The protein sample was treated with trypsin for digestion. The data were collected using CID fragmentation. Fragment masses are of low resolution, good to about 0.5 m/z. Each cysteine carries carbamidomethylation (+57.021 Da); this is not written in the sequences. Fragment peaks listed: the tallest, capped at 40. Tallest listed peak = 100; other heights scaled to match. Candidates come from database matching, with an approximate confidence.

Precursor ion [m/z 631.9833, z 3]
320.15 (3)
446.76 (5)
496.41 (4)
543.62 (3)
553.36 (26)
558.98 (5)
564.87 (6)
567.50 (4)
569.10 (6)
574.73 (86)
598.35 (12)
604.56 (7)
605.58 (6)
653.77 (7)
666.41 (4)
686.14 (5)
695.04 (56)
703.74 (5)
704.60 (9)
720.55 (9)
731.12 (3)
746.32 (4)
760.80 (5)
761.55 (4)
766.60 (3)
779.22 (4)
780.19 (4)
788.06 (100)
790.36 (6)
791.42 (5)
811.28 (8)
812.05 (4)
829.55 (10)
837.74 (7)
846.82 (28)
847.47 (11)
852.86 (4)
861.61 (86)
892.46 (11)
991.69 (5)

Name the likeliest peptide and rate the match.
1. TAM(ox)WGNLLVTADNSKEK (0.99)

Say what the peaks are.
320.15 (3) b3
446.76 (5) y8(2+)
496.41 (4) y9(2+)
543.62 (3) ?
553.36 (26) ?
558.98 (5) ?
564.87 (6) ?
567.50 (4) ?
569.10 (6) ?
574.73 (86) y15(3+)
598.35 (12) y16(3+)
604.56 (7) ?
605.58 (6) ?
653.77 (7) ?
666.41 (4) y12(2+)
686.14 (5) ?
695.04 (56) y13(2+)
703.74 (5) ?
704.60 (9) ?
720.55 (9) y6
731.12 (3) ?
746.32 (4) ?
760.80 (5) ?
761.55 (4) ?
766.60 (3) ?
779.22 (4) ?
780.19 (4) ?
788.06 (100) y14(2+)
790.36 (6) b7
791.42 (5) ?
811.28 (8) ?
812.05 (4) ?
829.55 (10) ?
837.74 (7) ?
846.82 (28) ?
847.47 (11) ?
852.86 (4) ?
861.61 (86) y15(2+)
892.46 (11) y8
991.69 (5) ?

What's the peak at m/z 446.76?
m/z 446.76 is due to y8(2+), that is, the last 8 residues (TADNSKEK), charge 2+.

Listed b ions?
b3 and b7.

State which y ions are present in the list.
y6, y8, y9, y12, y13, y14, y15 and y16.